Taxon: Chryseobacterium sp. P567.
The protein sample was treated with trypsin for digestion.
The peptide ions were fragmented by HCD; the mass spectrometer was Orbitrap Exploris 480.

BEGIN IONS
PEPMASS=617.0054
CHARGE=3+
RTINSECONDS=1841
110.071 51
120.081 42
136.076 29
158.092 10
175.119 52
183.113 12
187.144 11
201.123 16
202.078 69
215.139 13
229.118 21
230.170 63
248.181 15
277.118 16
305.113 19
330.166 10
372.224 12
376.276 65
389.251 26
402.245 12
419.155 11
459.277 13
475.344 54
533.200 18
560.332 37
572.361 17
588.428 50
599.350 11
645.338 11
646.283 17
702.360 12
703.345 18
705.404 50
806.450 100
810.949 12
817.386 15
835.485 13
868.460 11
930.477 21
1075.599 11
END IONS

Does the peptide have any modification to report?
Yes, namely a TMT 6/10/11-plex tag on K5.

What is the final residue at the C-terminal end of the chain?
That is arginine (R).

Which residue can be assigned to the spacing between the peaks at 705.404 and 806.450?
Gap of 101.046 observed, consistent with residue mass 101.048 for threonine (T).

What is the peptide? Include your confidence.
IDDDK[TMT6plex]NITGFVINR
Estimated confidence: high

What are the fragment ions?
806.450 y7 | 230.170 cleaved tag | 175.119 y1 | 705.404 y6 | 120.081 Imm-F | 229.118 b2 | 930.477 b6 | 703.345 internal-DDDK[TMT6plex] | 201.123 a2 | 402.245 y3 | 702.360 internal-DDK[TMT6plex]N | 810.949 y12++ | 868.460 y13++ | 158.092 y1-NH3

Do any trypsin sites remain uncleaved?
1 left uncut: after K5.